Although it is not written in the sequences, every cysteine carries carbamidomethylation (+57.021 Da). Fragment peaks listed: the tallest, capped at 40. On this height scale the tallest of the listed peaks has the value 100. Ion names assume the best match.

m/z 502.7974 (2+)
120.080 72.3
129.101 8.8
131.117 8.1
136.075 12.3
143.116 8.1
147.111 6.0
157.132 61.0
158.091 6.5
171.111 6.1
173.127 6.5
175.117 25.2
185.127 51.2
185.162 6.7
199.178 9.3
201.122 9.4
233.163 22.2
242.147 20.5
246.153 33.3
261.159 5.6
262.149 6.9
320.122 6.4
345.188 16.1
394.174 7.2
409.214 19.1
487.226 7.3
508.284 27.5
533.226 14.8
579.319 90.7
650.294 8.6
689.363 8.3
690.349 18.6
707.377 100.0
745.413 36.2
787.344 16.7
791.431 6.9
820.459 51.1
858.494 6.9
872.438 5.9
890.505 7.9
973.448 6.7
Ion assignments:
imm(F): 120.080
internal-AV-CO: 143.116
a2: 157.132
y1-NH3: 158.091
internal-AV: 171.111
y1: 175.117
b2: 185.127
internal-IQ: 242.147
y2: 262.149
y6-H2O++: 345.188
y3: 409.214
y4: 508.284
y5: 579.319
y6-H2O: 689.363
y6-NH3: 690.349
y6: 707.377
y7: 820.459
Possible identities:
- ALIQAVFSR - 99%
Mods: none
Calculated monoisotopic mass: 1003.5815 Da
Error: -1.2 ppm
Explained intensity: 69%
Backbone bonds with an ion: 7 of 8
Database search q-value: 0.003
Measured neutral mass: 1003.580 Da
Residues the ladder does not order: A1-L2

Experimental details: Protein cleavage by trypsin. Recorded with HCD fragmentation (instrument: Orbitrap Exploris 480).